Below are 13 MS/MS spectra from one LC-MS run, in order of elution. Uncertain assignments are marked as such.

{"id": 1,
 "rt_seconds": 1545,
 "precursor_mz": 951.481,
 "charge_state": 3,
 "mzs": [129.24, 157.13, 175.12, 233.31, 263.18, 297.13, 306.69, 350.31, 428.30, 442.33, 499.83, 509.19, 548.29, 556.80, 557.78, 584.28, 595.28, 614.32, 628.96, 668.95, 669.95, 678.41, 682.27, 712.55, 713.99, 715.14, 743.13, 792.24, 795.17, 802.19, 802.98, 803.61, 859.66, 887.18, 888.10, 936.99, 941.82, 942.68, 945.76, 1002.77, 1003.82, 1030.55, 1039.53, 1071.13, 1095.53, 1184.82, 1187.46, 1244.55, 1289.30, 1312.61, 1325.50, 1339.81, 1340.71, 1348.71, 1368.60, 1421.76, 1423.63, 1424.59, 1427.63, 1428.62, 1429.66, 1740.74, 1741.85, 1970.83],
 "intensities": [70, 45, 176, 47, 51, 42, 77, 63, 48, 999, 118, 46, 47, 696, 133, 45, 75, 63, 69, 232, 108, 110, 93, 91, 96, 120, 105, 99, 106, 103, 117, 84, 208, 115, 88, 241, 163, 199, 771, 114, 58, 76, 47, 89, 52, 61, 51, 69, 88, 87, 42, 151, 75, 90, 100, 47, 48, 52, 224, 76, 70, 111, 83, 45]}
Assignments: y1 +R = 175.12, y5^2 = 306.69, y6^2 +S = 350.31, y8^2 +AL = 442.33, y9^2 +D = 499.83, y10^2 +N = 556.80, y11^2 +N[+0.9840] = 614.32, y12^2 +Q = 678.41, y13^2 +E = 743.13, y17^2 = 942.68, y17^3 = 628.96, y19^2 +QQ = 1071.13, b5 = 428.30, b7 +QR = 712.55, b10 +QQA = 1039.53, b13 +SLE = 1368.60, b16 +EQN[+0.9840] = 1740.74, b25^2 = 1339.81, y1-H2O = 157.13, y5-NH3 = 595.28, y6-NH3 = 682.27, y10-NH3 = 1095.53, precursor-H2O^3 = 945.76, b16 iso1 = 1741.85
Candidate peptides:
- ASTPAQRQQASLEEQN[+0.9840]NDALSPAIRR - 0.95
Measured neutral mass: 2851.421 Da

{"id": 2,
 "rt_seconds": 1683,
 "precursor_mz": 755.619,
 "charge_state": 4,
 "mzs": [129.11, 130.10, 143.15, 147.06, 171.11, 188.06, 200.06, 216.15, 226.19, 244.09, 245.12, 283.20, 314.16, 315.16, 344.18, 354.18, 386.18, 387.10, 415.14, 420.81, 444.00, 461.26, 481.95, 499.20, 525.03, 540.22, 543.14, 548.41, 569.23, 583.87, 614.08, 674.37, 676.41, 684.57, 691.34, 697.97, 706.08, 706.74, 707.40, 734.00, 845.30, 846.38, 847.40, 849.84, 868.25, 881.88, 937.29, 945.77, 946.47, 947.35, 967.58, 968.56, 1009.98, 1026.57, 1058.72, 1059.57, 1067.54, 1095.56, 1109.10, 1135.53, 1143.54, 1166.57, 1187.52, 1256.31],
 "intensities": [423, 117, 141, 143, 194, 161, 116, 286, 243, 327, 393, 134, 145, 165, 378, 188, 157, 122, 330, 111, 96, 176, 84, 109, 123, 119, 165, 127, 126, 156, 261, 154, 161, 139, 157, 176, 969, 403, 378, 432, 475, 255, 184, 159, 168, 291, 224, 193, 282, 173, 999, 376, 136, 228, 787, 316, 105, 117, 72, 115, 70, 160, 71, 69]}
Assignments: y1 +K = 147.06, y3 +WK = 461.26, y5 +DD = 691.34, y10 = 1187.52, y16^2 = 881.88, y17^2 +Q = 945.77, y18^2 +Q = 1009.98, y19^2 +P = 1058.72, y19^3 = 706.08, y20^2 +T = 1109.10, b2 +NT = 216.15, b12 = 1256.31, y1-H2O = 129.11, b4-H2O = 386.18, b5-H2O = 499.20, a2 = 188.06, y7 or b16^2 = 845.30
Candidate peptides:
- NTSTINNGTPQQAQSM[+15.9949]AATIKPGDDWKK with an M+1 precursor - 0.55
- NTSTINN[+0.9840]GTPQQAQSM[+15.9949]AATIKPGDDWKK - 0.30
Organism: Mus musculus
Measured neutral mass: 3018.447 Da (M+1 peak)

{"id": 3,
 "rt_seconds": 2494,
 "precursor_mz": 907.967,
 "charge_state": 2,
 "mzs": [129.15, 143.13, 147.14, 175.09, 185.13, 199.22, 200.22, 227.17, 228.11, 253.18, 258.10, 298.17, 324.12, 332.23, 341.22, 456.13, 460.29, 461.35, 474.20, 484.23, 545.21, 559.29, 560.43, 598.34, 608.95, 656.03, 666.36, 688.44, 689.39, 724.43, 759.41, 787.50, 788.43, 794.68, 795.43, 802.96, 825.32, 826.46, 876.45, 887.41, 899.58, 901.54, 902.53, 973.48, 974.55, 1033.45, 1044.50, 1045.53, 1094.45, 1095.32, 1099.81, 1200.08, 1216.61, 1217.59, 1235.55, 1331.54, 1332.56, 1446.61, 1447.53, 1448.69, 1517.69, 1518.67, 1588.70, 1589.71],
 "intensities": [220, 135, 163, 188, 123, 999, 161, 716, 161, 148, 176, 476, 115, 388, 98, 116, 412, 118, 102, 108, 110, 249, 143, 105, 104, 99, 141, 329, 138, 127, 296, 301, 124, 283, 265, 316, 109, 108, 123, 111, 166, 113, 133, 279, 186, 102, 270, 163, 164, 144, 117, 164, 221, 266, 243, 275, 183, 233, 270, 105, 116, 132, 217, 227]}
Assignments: y1 +K = 147.14, y3 +GQ = 332.23, y4 +K = 460.29, y5 +V = 559.29, y6 +E = 688.44, y7 +V = 787.50, y8 +W = 973.48, y9 +A = 1044.50, y11 +GD = 1216.61, y11^2 = 608.95, y12 +N[+0.9840] = 1331.54, y12^2 = 666.36, y13 +D = 1446.61, y14 +A = 1517.69, y14^2 = 759.41, y15 +A = 1588.70, b2 +II = 227.17, b3 +A = 298.17, b5 +AD = 484.23, y2-NH3 = 258.10, b9-NH3 = 825.32, a2 = 199.22, a4 = 341.22, y4 iso1 = 461.35, y6 iso1 = 689.39, y7 iso1 = 788.43, y8 iso1 = 974.55, y9 iso1 = 1045.53, y12 iso1 = 1332.56, y14 iso1 = 1518.67, y15 iso1 = 1589.71
Candidate peptides:
- IIAADN[+0.9840]GDAWVEVKGQK - 0.98
Measured neutral mass: 1813.919 Da

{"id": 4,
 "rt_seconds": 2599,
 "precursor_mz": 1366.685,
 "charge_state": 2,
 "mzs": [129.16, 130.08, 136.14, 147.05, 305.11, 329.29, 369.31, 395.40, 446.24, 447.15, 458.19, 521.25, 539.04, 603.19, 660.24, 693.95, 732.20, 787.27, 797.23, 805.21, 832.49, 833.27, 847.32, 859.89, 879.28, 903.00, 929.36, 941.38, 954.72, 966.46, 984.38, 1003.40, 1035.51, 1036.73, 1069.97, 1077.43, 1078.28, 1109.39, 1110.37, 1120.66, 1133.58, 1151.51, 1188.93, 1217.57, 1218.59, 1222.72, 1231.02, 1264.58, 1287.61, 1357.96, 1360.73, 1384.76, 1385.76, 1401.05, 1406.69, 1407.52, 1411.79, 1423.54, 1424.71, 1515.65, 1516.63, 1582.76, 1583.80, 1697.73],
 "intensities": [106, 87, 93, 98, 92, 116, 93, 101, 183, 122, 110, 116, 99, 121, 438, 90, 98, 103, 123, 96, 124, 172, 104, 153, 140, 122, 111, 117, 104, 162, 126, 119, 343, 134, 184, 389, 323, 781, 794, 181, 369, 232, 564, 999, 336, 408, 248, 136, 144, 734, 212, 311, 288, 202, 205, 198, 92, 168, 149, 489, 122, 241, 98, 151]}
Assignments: y1 +K = 147.05, y5 = 603.19, y6 +G = 660.24, y9 +YVI = 1035.51, y13 = 1515.65, y21^2 = 1231.02, y22^2 +L = 1287.61, b4 = 369.31, b8 = 833.27, b11 +IRN[+0.9840] = 1217.57, b14 +HLD = 1582.76, b15 +D = 1697.73, y4-NH3 = 458.19, y16-H2O^2 = 941.38, precursor-H2O^2 = 1357.96, imm(Y) = 136.14, b11 iso1 = 1218.59, y13 iso1 = 1516.63, b14 iso1 = 1583.80
Candidate peptides:
- SALPTPHEIRN[+0.9840]HLDDYVIGQEQAK - 0.85
Measured neutral mass: 2731.355 Da

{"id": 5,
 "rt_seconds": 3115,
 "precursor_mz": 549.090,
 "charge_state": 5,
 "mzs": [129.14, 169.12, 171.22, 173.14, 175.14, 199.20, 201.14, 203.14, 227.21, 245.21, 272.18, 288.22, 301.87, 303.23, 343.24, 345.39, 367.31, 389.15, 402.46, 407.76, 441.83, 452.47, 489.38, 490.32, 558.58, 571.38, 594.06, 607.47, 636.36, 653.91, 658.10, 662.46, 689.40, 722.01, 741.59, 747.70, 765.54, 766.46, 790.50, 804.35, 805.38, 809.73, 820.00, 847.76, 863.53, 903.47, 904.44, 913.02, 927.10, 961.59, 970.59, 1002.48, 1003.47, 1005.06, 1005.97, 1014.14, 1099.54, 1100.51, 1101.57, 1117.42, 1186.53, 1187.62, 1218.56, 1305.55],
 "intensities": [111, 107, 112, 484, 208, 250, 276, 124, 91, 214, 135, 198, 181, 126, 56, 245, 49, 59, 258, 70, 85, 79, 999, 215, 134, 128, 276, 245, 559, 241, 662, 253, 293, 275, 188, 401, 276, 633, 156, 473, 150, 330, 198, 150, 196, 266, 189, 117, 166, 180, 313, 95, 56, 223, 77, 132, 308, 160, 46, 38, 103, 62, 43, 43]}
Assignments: y1 +R = 175.14, y2 +K = 303.23, y4 +SV = 489.38, y4^2 = 245.21, y5^2 +I = 301.87, y6 +S = 689.40, y6^2 = 345.39, y7 +D = 804.35, y8 +V = 903.47, y8^2 = 452.47, y9 +V = 1002.48, y10 +P = 1099.54, y11 +S = 1186.53, y11^2 = 594.06, y12^2 +H = 662.46, y20^3 = 747.70, y21^3 +E = 790.50, y22^3 +G = 809.73, b2 +IS = 201.14, b7 = 658.10, a2 = 173.14, a3 = 288.22, y4 iso1 = 490.32, y7 iso1 = 805.38, y8 iso1 = 904.44, y9 iso1 = 1003.47, y10 iso1 = 1100.51, y11 iso1 = 1187.62
Candidate peptides:
- ISN[+0.9840]GEGVERVFQTHSPVVDSISVKR - 0.70
- ISNGEGVER[+0.9840]VFQTHSPVVDSISVKR - 0.10
- ISNGEGVERVFQ[+0.9840]THSPVVDSISVKR - 0.05
Measured neutral mass: 2740.414 Da

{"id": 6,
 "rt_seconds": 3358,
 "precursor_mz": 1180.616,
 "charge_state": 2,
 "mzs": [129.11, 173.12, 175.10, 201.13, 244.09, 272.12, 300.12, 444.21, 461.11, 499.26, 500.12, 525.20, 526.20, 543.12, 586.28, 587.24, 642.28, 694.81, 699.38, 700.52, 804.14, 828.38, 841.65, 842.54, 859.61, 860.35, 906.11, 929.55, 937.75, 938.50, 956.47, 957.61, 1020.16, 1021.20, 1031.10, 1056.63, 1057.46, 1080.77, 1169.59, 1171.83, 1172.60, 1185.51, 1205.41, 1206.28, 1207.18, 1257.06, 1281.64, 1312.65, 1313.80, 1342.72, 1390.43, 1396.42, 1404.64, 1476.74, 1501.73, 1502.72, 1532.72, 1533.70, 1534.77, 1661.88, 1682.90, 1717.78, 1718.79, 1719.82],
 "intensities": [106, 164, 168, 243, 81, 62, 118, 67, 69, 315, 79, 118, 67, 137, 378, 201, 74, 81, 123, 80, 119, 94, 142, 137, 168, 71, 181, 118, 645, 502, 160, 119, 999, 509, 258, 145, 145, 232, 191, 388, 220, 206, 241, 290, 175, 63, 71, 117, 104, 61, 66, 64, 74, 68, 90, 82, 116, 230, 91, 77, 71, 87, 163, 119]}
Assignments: y1 +R = 175.10, y4 +PNL = 499.26, y5 +S = 586.28, y7 +EI = 828.38, y9 +VQ[+0.9840] = 1056.63, y10 +E = 1185.51, y12 +YK = 1476.74, y13 +G = 1533.70, y15 +GQ = 1718.79, y15^2 = 860.35, y17^2 +GV = 937.75, y19^2 +AD = 1031.10, y20^2 +V = 1080.77, b2 +TV = 201.13, b3 +V = 300.12, b6 +ADG = 543.12, b7 +V = 642.28, b15 = 1532.72, b6-H2O = 525.20, a2 = 173.12, a3 = 272.12, y6 or b8 = 699.38, precursor-H2O^2 = 1171.83, y4 iso1 = 500.12, y13 iso1 = 1534.77, y15 iso1 = 1719.82
Candidate peptides:
- TVVADGVGQGYKEVQ[+0.9840]EISPNLR - 0.70
Measured neutral mass: 2359.217 Da

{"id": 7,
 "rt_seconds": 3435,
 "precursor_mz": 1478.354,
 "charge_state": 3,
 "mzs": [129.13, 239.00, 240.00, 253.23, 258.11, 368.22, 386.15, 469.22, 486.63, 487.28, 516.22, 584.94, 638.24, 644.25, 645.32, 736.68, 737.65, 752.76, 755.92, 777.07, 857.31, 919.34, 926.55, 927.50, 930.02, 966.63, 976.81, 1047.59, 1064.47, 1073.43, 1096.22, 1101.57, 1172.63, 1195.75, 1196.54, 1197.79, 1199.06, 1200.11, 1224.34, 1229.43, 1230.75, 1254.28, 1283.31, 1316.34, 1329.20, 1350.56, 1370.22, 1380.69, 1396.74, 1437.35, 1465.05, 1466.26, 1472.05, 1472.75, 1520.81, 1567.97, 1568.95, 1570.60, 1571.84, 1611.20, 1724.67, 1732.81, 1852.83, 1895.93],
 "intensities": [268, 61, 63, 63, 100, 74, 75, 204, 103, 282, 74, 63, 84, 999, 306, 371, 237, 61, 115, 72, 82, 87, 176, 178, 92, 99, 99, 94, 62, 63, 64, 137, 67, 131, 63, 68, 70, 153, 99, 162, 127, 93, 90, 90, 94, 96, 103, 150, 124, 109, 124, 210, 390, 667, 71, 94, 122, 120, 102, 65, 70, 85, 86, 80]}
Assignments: y5 = 644.25, y14 = 1570.60, y22^2 = 1254.28, y34^3 = 1283.31, b3 +EQK = 386.15, b4 +T = 487.28, b19^2 = 1096.22, y1-H2O = 129.13, y17-NH3 = 1852.83, y31-H2O^3 = 1172.63, b2-H2O = 240.00, b3-H2O = 368.22, b4-H2O = 469.22, b2 or y2-H2O = 258.11, y19-H2O^2 or b28-H2O^3 = 1047.59, precursor-H2O^3 = 1472.05, y5 iso1 = 645.32
Candidate peptides:
- EQKTPEGQAPEEIIMDQHEEIEAVEPEASAEQVDPRDEK with an M+2 precursor - 0.85
Measured neutral mass: 4432.040 Da (M+2 peak)

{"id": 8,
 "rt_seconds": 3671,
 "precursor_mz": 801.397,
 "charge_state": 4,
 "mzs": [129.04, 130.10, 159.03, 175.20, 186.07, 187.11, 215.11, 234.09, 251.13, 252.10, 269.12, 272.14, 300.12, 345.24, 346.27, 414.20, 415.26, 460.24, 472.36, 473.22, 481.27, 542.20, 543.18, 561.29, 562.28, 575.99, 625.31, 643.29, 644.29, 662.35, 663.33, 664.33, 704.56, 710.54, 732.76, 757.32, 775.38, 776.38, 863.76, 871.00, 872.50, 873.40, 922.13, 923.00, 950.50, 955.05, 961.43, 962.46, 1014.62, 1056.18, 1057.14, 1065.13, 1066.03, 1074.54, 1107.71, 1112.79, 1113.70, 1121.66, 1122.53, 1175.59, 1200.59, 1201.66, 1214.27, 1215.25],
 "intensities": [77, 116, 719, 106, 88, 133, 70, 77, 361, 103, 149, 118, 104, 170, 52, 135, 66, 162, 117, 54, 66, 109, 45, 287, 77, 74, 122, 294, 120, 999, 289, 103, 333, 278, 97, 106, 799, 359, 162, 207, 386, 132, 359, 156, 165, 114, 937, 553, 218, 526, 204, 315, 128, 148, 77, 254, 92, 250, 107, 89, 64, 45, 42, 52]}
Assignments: y1 +R = 175.20, y3 +VA = 345.24, y4 +D = 460.24, y5 +T = 561.29, y6 +T = 662.35, y7 +L = 775.38, y8 +W = 961.43, y8^2 = 481.27, y9 +L = 1074.54, y10 +T = 1175.59, b2 +LH = 251.13, b3 +Y = 414.20, b4 +Q = 542.20, b5 +T = 643.29, b15^2 = 872.50, b16^2 +V = 922.13, b17^2 +G = 950.50, b18^2 +Q = 1014.62, b19^2 +T = 1065.13, b19^3 = 710.54, b20^2 +L = 1121.66, b2-NH3 = 234.09, b5-H2O = 625.31, b19-H2O^2 = 1056.18, b4^2 or y5-H2O^2 = 272.14, b13^2 or y7-H2O = 757.32, imm(W) = 159.03, y5 iso1 = 562.28, y6 iso1 = 663.33, y7 iso1 = 776.38, y8 iso1 = 962.46
Candidate peptides:
- LHYQTPN[+0.9840]KSEQEGTEVGQTLWLTTDVAR - 0.60
- LHYQTPNKSEQ[+0.9840]EGTEVGQTLWLTTDVAR - 0.30
Measured neutral mass: 3201.559 Da

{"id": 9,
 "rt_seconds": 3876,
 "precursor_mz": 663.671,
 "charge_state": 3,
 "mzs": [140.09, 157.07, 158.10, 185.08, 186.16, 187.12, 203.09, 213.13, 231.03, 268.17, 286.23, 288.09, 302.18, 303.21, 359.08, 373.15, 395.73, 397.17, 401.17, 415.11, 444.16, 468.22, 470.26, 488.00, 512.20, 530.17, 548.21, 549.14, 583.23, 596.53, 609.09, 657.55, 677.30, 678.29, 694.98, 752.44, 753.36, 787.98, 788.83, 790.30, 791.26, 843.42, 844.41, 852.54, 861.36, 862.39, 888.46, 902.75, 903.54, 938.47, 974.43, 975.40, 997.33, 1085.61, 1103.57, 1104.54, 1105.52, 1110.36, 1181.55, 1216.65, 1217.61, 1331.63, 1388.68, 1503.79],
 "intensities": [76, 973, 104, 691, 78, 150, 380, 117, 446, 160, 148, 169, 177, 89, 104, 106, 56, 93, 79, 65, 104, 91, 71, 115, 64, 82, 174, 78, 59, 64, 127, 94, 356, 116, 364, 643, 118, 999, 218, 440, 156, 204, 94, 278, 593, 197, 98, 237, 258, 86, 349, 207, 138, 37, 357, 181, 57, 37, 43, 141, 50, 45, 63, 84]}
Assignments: y4 = 548.21, y5 +E = 677.30, y6 +I = 790.30, y6^2 = 395.73, y7 +A = 861.36, y8 +L = 974.43, y8^2 = 488.00, y9 +E = 1103.57, y10 +I = 1216.65, y10^2 = 609.09, y11 +D = 1331.63, y12 +G = 1388.68, y12^2 = 694.98, y13 +N[+0.9840] = 1503.79, y13^2 = 752.44, y14^2 +A = 787.98, y15^2 +E = 852.54, y16^2 +T = 902.75, b2 +AL = 185.08, b4 +TE = 415.11, b9^2 = 444.16, y4-H2O = 530.17, y9-H2O = 1085.61, b3-H2O = 268.17, b4-H2O = 397.17, b5-H2O = 468.22, b6-H2O = 583.23, b10-H2O = 997.33, b12-H2O = 1181.55, a2 = 157.07, y7-H2O or y15-H2O^2 = 843.42, y4 iso1 = 549.14, y5 iso1 = 678.29, y6 iso1 = 791.26, y7 iso1 = 862.39, y8 iso1 = 975.40, y9 iso1 = 1104.54, y10 iso1 = 1217.61
Candidate peptides:
- ALTEAN[+0.9840]GDIELAIENMRK - 0.90
Measured neutral mass: 1987.991 Da

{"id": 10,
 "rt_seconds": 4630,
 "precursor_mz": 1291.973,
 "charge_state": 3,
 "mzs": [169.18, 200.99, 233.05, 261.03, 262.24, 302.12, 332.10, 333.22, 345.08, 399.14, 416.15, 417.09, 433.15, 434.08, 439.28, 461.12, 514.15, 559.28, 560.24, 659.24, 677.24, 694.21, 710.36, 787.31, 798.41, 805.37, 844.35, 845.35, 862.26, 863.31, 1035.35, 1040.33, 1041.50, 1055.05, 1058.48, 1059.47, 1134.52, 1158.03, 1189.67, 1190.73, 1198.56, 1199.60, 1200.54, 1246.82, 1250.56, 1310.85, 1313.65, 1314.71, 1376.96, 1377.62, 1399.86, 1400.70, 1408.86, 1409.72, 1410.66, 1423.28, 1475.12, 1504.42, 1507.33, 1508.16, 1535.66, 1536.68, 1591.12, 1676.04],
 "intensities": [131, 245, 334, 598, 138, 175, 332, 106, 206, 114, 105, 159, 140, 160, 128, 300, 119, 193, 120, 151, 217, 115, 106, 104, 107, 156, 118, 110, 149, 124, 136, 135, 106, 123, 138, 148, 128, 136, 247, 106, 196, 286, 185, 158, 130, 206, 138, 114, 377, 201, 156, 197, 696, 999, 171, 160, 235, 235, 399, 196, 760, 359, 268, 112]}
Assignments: y5 = 559.28, y9^2 = 514.15, y11 +GN = 1198.56, y12 +D = 1313.65, y22^2 = 1189.67, y24^2 +EI = 1310.85, y26^2 +PV = 1408.86, y29^2 +GPV = 1535.66, b2 +FL = 261.03, b3 +A = 332.10, b4 +E = 461.12, b6 +TD = 677.24, b7 +Q = 805.37, b8 +G = 862.26, b10 +PV = 1058.48, b6-H2O = 659.24, b7-H2O = 787.31, b8-H2O = 844.35, b10-H2O = 1040.33, b20-H2O^2 = 1055.05, a2 = 233.05, a4 = 433.15, b10-H2O iso1 = 1041.50, y12 iso1 = 1314.71
Candidate peptides:
- FLAETDQGPVPVEITAVEDDHVVVDGNHM[+15.9949]LAGQNLK - 0.40
Measured neutral mass: 3872.897 Da

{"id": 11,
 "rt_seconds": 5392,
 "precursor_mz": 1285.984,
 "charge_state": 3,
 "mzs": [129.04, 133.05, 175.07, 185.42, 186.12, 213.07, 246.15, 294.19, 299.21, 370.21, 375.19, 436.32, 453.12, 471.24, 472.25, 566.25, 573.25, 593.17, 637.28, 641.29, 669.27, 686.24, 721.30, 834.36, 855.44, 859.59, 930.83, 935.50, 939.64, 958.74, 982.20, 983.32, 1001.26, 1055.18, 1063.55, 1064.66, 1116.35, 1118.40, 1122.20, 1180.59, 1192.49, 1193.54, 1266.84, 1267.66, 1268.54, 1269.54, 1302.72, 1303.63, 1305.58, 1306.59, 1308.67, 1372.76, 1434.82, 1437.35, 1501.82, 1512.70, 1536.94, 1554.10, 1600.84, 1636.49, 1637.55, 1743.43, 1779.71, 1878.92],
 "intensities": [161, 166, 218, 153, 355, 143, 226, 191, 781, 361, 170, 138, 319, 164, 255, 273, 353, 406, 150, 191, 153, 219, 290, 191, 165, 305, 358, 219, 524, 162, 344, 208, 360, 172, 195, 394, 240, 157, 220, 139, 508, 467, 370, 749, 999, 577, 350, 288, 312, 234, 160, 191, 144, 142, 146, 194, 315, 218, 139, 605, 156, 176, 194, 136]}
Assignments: y2 +FK = 294.19, y5 +DLA = 593.17, y6^2 +R = 375.19, y15^2 = 859.59, y18^2 +PAD = 1001.26, y20^2 +NK = 1122.20, y25^2 = 1372.76, y26^2 +E = 1437.35, y26^3 = 958.74, y28^2 +AQ = 1536.94, y29^2 +Q = 1600.84, y30^2 +A = 1636.49, y32^2 +TI = 1743.43, b2 +NA = 186.12, b3 +L = 299.21, b4 +A = 370.21, b5 +T = 471.24, b30^2 = 1554.10, y1-H2O = 129.04, b7-H2O = 637.28, b6-H2O or y10-H2O^2 = 566.25
Candidate peptides:
- NALATIAQAQEESLGDNKPADDLLNLEGVDRDLAFK with an M+1 precursor - 0.60
- NALATIAQ[+0.9840]AQEESLGDNKPADDLLNLEGVDRDLAFK - 0.10
- NALATIAQAQEESLGDN[+0.9840]KPADDLLNLEGVDRDLAFK - 0.05
- NALATIAQAQ[+0.9840]EESLGDNKPADDLLNLEGVDRDLAFK - 0.05
Measured neutral mass: 3854.930 Da (M+1 peak)

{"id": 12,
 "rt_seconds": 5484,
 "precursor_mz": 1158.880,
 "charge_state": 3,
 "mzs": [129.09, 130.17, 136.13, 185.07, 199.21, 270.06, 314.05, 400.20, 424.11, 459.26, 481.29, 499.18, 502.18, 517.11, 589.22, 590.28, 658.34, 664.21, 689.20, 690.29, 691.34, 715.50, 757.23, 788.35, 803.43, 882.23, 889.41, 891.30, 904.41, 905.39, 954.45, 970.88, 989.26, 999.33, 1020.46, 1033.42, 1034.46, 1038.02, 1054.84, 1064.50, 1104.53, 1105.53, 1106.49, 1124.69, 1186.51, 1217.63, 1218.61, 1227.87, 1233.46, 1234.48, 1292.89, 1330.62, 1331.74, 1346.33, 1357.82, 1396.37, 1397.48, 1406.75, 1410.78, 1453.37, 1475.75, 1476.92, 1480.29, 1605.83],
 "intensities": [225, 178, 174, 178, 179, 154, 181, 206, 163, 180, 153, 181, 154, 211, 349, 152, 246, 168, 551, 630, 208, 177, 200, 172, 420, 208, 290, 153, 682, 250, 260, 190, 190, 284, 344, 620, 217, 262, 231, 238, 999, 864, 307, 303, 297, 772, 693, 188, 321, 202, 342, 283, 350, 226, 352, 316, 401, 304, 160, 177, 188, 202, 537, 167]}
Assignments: y4 = 502.18, y5 +S = 589.22, y6 +T = 690.29, y7 +L = 803.43, y8 +T = 904.41, y9 +E = 1033.42, y10 +A = 1104.53, y11 +I = 1217.63, y12 +I = 1330.62, y15 +GSM = 1605.83, y24^2 = 1292.89, y28^3 = 1020.46, b6 = 517.11, b7 +F = 664.21, b9 +VQ = 891.30, b13 = 1397.48, b23^2 = 1186.51, b6-H2O = 499.18, imm(Y) = 136.13, y5 iso1 = 590.28, y6 iso1 = 691.34, y8 iso1 = 905.39, y9 iso1 = 1034.46, y11 iso1 = 1218.61
Candidate peptides:
- GGGDETFVQGR[+0.9840]YEGFGPNGSMIIAETLTSNVNR - 0.25
- GGGDETFVQGRYEGFGPN[+0.9840]GSMIIAETLTSNVNR - 0.10
Measured neutral mass: 3473.618 Da

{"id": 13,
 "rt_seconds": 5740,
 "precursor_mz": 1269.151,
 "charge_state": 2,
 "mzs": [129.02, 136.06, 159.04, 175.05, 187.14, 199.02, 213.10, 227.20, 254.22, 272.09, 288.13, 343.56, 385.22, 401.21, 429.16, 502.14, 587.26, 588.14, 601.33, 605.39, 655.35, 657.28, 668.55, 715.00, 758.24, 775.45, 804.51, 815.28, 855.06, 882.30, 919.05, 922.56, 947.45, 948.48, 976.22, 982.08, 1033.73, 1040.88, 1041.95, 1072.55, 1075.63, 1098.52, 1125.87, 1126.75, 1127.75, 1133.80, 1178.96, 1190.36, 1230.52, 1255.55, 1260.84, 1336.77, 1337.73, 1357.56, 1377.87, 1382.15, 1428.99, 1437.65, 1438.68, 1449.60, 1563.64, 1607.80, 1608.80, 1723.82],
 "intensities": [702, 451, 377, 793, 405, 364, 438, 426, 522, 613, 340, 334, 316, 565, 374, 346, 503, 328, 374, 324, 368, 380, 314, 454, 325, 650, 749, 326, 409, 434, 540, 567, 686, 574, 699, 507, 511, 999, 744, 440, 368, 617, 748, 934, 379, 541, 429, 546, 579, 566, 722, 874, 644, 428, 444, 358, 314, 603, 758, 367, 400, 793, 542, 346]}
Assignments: y1 +R = 175.05, y2 +I = 288.13, y3 +L = 401.21, y6 +NFL = 775.45, y8 +GD = 947.45, y9 +K = 1075.63, y12 +GGF = 1336.77, y13 +T = 1437.65, y15 +GL = 1607.80, y15^2 = 804.51, y18^2 +LN[+0.9840]D = 976.22, y19^2 +D = 1033.73, y21^2 +AE = 1133.80, b2 +GT = 159.04, b3 +I = 272.09, b6 +AED = 587.26, b8 +LN[+0.9840] = 815.28, y12 iso1 = 1337.73, y15 iso1 = 1608.80
Candidate peptides:
- GTIAEDLN[+0.9840]DGLTGGFKGDNFLLIR - 0.90
Measured neutral mass: 2536.287 Da

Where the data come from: Digestion protease: trypsin. MS instrument: Orbitrap Fusion | fragmentation: HCD. MS2 resolution: low (0.5 m/z tolerance).